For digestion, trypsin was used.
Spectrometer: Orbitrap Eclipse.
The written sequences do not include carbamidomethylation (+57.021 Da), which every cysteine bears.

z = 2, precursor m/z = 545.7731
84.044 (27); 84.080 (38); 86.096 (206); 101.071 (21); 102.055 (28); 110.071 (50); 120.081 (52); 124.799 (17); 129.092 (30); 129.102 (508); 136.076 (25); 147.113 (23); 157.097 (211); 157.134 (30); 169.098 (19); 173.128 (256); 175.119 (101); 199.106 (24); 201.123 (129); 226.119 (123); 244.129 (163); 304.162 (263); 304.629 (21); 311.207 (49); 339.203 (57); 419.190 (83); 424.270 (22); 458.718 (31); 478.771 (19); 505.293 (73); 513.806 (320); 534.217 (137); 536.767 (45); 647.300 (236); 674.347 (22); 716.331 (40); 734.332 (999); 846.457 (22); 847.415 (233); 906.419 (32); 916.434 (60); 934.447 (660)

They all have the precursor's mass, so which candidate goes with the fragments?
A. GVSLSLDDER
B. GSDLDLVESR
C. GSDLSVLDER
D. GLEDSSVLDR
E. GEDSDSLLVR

A (GVSLSLDDER). Matched b and y ions by option: 11 for A, 2 for B, 4 for C, 2 for D and 2 for E.

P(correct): 99%
Fragment assignments: 734.332 = y6, 934.447 = y8, 129.102 = a2, 304.162 = y2, 173.128 = int(SL-CO), 647.300 = y5, 847.415 = y7, 157.097 = b2, 86.096 = imm. L/I, 244.129 = b3, 534.217 = y4, 201.123 = int(SL), 226.119 = b3-H2O, 175.119 = y1, 419.190 = y3, 916.434 = b9, 339.203 = b4-H2O, 536.767 = prec-H2O++, 458.718 = y8-H2O++, 102.055 = imm. E, 84.044 = imm. E-H2O